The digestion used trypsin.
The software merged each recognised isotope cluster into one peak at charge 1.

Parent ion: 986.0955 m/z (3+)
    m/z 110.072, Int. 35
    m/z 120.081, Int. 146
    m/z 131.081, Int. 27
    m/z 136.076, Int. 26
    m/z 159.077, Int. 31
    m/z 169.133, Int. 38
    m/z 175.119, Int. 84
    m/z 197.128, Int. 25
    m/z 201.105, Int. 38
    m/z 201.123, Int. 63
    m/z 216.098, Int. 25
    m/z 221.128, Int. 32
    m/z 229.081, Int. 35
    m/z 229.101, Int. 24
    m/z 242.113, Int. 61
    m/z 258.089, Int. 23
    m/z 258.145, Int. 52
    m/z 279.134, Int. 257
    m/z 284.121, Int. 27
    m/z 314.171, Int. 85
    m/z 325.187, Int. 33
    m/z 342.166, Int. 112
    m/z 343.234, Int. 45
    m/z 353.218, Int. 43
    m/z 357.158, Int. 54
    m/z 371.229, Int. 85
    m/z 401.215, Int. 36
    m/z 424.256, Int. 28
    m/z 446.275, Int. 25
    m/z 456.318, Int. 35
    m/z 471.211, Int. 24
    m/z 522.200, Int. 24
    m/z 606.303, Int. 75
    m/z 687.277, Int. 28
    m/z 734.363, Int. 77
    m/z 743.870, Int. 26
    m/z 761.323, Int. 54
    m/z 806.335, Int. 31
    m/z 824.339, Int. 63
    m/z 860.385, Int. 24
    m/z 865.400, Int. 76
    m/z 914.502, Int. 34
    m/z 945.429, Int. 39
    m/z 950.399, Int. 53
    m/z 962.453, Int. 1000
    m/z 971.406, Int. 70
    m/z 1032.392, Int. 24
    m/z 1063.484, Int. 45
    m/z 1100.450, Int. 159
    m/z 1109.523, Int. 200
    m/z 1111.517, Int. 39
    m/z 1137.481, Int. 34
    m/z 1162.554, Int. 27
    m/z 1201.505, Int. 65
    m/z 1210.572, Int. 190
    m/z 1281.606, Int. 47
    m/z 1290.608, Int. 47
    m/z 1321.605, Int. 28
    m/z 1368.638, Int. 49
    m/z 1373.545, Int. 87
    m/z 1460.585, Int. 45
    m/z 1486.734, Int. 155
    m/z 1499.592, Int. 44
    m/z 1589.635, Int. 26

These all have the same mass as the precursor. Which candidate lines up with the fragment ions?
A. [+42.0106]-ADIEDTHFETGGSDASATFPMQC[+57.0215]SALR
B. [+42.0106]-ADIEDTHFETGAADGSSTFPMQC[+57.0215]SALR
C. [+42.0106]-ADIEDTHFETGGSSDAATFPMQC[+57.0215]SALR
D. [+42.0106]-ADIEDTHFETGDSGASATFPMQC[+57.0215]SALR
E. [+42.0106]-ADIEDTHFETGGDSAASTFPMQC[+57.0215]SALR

Pick D, [+42.0106]-ADIEDTHFETGDSGASATFPMQC[+57.0215]SALR. Counting the matched b and y ions gives 18 for A, 16 for B, 17 for C, 20 for D and 17 for E.

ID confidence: 99%
Ion assignments: imm H = 110.072, imm F = 120.081, int(TG-CO) = 131.081, int(TG) = 159.077, y1 = 175.119, int(PM-CO) = 201.105, int(SGA) = 216.098, b2 = 229.081, int(PM) = 229.101, a3 = 314.171, b3 = 342.166, int(PMQ) = 357.158, y4 = 446.275, b4 = 471.211, y5 = 606.303, b6 = 687.277, y6 = 734.363, b7-H2O = 806.335, b7 = 824.339, y7 = 865.400, y8-NH3 = 945.429, y8 = 962.453, b8 = 971.406, b9 = 1100.450, y9 = 1109.523, b10 = 1201.505, y10 = 1210.572, y11 = 1281.606, y12 = 1368.638, b12 = 1373.545, b13 = 1460.585, b14-H2O = 1499.592